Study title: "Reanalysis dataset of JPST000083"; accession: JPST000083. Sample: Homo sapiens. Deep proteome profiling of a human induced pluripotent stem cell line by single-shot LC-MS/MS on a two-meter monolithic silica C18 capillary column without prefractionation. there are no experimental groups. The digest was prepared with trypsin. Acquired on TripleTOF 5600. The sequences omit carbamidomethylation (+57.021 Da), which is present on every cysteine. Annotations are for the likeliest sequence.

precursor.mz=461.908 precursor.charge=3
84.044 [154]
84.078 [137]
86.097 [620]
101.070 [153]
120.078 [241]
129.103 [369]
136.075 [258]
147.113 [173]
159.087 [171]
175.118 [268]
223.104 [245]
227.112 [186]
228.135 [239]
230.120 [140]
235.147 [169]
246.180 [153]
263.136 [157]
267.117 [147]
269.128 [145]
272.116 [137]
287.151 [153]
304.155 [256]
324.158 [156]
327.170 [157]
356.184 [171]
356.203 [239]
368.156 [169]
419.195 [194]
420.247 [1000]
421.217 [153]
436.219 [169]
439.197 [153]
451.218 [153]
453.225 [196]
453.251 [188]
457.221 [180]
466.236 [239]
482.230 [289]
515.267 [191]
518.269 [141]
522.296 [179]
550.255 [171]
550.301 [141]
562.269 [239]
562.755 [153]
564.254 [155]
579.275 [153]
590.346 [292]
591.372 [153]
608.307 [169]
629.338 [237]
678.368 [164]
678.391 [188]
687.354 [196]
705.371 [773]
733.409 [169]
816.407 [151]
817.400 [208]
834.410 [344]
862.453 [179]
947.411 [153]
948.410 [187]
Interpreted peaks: 84.044 [E-H2O immonium], 86.097 [L/I immonium], 101.070 [Q immonium], 129.103 [y_1-H2O], 147.113 [y_1], 228.135 [b_2], 246.180 [y_2], 420.247 [y_4], 436.219 [b_4-NH3], 453.251 [b_4], 466.236 [y_9^2], 550.301 [b_5], 590.346 [y_6], 687.354 [y_7-H2O], 705.371 [y_7], 816.407 [y_8-H2O], 817.400 [y_8-NH3], 834.410 [y_8]
Putative peptide: LNQPPEDGISSVK (very high, 99%)
Calculated mass: 1382.7042 Da; Intensity explained: 41%; Bond coverage: 8 of 12; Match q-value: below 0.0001; Source protein: Mitotic checkpoint protein BUB3 (BUB3, O43684); Location: 9-21; Organism: Homo sapiens; Observed mass: 1382.702 Da